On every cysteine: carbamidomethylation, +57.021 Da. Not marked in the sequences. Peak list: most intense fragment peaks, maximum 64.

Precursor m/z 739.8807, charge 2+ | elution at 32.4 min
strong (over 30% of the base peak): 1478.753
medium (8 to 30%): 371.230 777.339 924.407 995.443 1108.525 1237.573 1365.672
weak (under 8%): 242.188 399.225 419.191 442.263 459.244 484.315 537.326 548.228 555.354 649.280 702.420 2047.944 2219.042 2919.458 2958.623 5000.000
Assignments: 242.188 b2, 371.230 b3, 419.191 y3, 484.315 b4, 548.228 y4, 555.354 b5, 649.280 y5, 702.420 b6, 777.339 y6, 924.407 y7, 995.443 y8, 1108.525 y9, 1237.573 y10, 1365.672 y11, 1478.753 parent
Call: LKELAFQTEEDR
Match confidence: 0.99
Other candidates: none close
Calculated monoisotopic mass: 1477.7413 Da; Precursor error: +3.8 ppm; Explained intensity: 91%; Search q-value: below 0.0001; Observed mass: 1477.747 Da

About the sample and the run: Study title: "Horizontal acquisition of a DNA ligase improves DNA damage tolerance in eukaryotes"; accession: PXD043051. The sample derives from Adineta vaga. Sample conditions: material: whole animal soluble protein extract. Proteolysis was carried out with trypsin. The spectra were recorded on timsTOF Pro.